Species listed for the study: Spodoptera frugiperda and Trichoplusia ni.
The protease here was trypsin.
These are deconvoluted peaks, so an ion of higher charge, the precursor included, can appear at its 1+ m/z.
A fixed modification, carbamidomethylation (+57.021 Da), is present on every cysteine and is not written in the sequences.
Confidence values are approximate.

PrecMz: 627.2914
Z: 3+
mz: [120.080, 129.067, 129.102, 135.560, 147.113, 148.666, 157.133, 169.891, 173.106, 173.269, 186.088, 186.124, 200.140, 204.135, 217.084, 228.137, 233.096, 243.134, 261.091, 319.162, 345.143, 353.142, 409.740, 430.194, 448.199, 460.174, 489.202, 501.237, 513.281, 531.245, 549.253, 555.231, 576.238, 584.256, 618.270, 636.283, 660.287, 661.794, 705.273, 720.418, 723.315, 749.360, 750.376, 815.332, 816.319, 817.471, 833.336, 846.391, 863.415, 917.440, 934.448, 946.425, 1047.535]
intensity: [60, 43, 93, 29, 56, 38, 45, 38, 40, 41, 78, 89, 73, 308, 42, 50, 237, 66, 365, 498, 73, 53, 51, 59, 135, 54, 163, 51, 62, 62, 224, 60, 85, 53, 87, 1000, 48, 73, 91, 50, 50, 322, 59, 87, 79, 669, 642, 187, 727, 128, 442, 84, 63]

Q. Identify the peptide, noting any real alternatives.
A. MELDSEQLANLSTEN[+0.9840]GK
Assignment confidence: very high

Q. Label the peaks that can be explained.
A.
mz,ion
147.11,y1+
204.14,y2+
319.16,y3+
448.20,y4+
549.25,y5+
636.28,y6+
863.42,y8+
934.45,y9+
1047.54,y10+
261.09,b2+
489.20,b4+
576.24,b5+
705.27,b6+
833.34,b7+
946.43,b8+
129.10,y1-H2O+
186.12,y2-H2O+
430.19,y4-H2O+
531.25,y5-H2O+
618.27,y6-H2O+
846.39,y8-NH3+
815.33,b7-H2O+
233.10,a2+
186.09,internal AN
200.14,internal NL-CO
217.08,internal SE
228.14,internal NL
243.13,internal EL
345.14,internal SEQ